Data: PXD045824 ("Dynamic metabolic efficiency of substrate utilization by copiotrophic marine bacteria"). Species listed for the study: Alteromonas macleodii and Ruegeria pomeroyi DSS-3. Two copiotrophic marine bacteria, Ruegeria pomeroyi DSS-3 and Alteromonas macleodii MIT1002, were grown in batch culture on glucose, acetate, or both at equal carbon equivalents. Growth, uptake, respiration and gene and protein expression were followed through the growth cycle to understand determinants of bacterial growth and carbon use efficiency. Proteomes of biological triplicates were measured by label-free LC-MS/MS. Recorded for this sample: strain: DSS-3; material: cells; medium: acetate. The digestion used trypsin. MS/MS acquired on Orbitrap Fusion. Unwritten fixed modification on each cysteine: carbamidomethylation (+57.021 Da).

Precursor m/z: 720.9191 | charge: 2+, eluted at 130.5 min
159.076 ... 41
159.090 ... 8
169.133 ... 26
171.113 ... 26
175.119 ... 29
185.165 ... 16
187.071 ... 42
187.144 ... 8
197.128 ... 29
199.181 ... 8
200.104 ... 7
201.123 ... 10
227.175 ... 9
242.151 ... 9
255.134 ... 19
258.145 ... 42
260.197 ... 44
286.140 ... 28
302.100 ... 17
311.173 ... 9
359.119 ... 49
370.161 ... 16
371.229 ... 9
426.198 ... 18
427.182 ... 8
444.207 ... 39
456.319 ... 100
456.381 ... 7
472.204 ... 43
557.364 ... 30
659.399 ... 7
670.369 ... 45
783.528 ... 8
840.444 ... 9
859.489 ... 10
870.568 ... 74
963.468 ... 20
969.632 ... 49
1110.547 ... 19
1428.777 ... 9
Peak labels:
m/z 260.197: y2 +IK
m/z 456.319: y4 +PV
m/z 557.364: y5 +T
m/z 783.528: y7 +LL
m/z 870.568: y8 +S
m/z 969.632: y9 +V
m/z 187.071: b2 +DA
m/z 302.100: b3 +D
m/z 359.119: b4 +G
m/z 472.204: b5 +L
m/z 159.076: a2
m/z 444.207: a5
m/z 169.133: internal-PV-CO
m/z 171.113: internal-GL
m/z 197.128: internal-PV
m/z 199.181: internal-LL-CO
m/z 201.123: internal-SL
m/z 227.175: internal-LL
m/z 286.140: internal-DGL
Peptide candidates:
- DADGLVSLLTPVIK 99%
PTMs: none | Formula: C65H113N15O21 | Monoisotopic mass: 1439.8235 Da | Share of listed intensity explained: 67% | Bond coverage: 9 of 13 | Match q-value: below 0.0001 | Protein match: 3-methylmercaptopropionyl-CoA dehydrogenase (SPO2915, Q5LPD3) | Order not shown by the fragments: D1-A2, P11-V12, I13-K14